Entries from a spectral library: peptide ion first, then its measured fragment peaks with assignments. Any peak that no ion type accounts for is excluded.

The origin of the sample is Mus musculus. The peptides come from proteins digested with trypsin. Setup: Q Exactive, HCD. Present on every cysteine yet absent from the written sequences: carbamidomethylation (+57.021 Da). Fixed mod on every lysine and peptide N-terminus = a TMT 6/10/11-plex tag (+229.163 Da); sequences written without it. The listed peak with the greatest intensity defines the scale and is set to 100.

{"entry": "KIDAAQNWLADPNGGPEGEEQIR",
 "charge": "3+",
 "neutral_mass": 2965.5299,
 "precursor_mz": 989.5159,
 "mass": [159.092, 175.119, 230.170, 408.274, 416.262, 443.792, 479.311, 543.340, 545.305, 587.429, 591.849, 600.361, 641.805, 693.401, 731.369, 815.539, 842.976, 886.577, 957.618, 1014.486, 1071.507, 1085.672, 1185.549, 1199.716, 1265.580, 1282.604],
 "intensity": [18, 9, 18, 70, 6, 10, 13, 36, 8, 10, 8, 100, 8, 22, 18, 18, 6, 7, 7, 6, 10, 7, 4, 10, 5, 33],
 "label": ["imm W", "y(1)+", "cleaved tag", "b(3)++", "y(3)+", "b(4)++", "b(5)++", "b(6)++", "y(4)+", "b(1)+", "b(7)-NH3++", "b(7)++", "y(12)++", "b(8)++", "y(6)+", "b(3)+", "b(11)++", "b(4)+", "b(5)+", "y(9)+", "y(10)+", "b(6)+", "y(11)+", "b(7)+", "y(12)-NH3+", "y(12)+"]}
Confidence in the match: confident, 99%

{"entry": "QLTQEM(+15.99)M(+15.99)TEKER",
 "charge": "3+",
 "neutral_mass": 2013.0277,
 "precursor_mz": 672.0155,
 "mass": [175.119, 230.170, 330.234, 331.213, 358.230, 395.735, 446.258, 471.314, 554.348, 572.361, 650.683, 651.020, 661.419, 700.417, 801.463, 829.461, 855.949],
 "intensity": [75, 100, 38, 43, 99, 44, 15, 49, 16, 38, 31, 47, 14, 34, 14, 52, 16],
 "label": ["y(1)+", "cleaved tag", "a(1)+", "y(3)++", "b(1)+", "y(4)++", "y(5)++", "b(2)+", "b(3)-H2O+", "b(3)+", "prec-CH4SO+++", "prec-CH4SO+++ 13C", "y(3)+", "b(4)+", "a(5)+", "b(5)+", "b(10)++"]}
Confidence in the match: confident, 99%

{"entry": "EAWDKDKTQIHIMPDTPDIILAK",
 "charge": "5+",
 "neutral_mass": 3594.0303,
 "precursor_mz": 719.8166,
 "mass": [110.072, 213.087, 230.171, 296.124, 314.135, 376.276, 447.314, 526.215, 560.398, 597.340, 602.326, 635.035, 635.370, 673.482, 680.722, 731.359, 762.096, 762.431, 832.790, 833.123, 937.166, 952.050, 952.551, 1020.578],
 "intensity": [7, 27, 32, 7, 13, 67, 100, 8, 55, 7, 7, 7, 11, 9, 37, 6, 12, 18, 6, 10, 8, 5, 8, 11],
 "label": ["imm H", "int. PD", "cleaved tag", "int. PDT-H2O", "int. PDT", "y(1)+", "y(2)+", "int. PDTPD", "y(3)+", "b(9)+++", "b(6)++", "b(10)+++", "b(10)+++ 13C", "y(4)+", "b(11)+++", "b(4)+", "b(13)+++", "b(13)+++ 13C", "b(15)+++", "b(15)+++ 13C", "b(18)+++", "b(10)++", "b(10)++ 13C", "b(11)++"]}
Confidence in the match: confident, 99%

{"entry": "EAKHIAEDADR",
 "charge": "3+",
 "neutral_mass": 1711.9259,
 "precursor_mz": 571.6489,
 "mass": [110.072, 158.092, 175.119, 230.170, 359.213, 361.183, 394.258, 462.787, 519.329, 676.883],
 "intensity": [18, 15, 100, 41, 19, 54, 21, 53, 14, 26],
 "label": ["imm H", "y(1)-NH3+", "y(1)+", "cleaved tag", "b(1)+", "y(3)+", "b(3)++", "b(4)++", "b(5)++", "b(8)++"]}
Confidence in the match: confident, 99%